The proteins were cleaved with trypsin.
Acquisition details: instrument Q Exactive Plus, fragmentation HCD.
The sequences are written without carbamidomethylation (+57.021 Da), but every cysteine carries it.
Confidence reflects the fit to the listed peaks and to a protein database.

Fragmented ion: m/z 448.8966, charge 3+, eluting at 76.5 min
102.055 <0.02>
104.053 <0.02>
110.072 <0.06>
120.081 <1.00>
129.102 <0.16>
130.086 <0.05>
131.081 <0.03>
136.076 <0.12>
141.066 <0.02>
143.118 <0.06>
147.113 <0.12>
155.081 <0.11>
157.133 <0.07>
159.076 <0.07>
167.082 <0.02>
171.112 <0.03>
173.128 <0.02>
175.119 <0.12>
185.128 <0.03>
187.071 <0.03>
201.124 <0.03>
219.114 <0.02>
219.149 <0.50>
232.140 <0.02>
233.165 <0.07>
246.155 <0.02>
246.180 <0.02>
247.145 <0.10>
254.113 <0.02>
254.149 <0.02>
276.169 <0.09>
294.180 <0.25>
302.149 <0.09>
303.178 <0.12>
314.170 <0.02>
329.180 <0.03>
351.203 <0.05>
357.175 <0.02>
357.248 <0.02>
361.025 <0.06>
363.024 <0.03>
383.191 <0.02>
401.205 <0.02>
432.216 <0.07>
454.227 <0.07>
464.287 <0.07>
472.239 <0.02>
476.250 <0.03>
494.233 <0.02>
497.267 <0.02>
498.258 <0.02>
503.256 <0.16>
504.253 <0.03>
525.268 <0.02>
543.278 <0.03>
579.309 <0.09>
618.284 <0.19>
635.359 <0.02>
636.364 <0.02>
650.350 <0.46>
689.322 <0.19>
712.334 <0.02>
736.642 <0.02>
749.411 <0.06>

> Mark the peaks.
689.322 is y6, 618.284 is y5, 503.256 is y4, 175.119 is y1, 303.178 is y2, 159.076 is b2, 454.227 is b5-H2O, 432.216 is y3, 131.081 is a2, 543.278 is b6, 472.239 is b5, 314.170 is int(LEA), 383.191 is b4-H2O, 525.268 is b6-H2O, 401.205 is b4, 102.055 is immonium E, 254.149 is b3-H2O, 141.066 is b2-H2O

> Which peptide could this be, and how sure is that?
ASLEAAIADAEQR (prob. 0.99)

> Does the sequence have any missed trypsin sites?
None.

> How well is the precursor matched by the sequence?
The theoretical m/z is 448.8966, which gives an error of -0.1 ppm.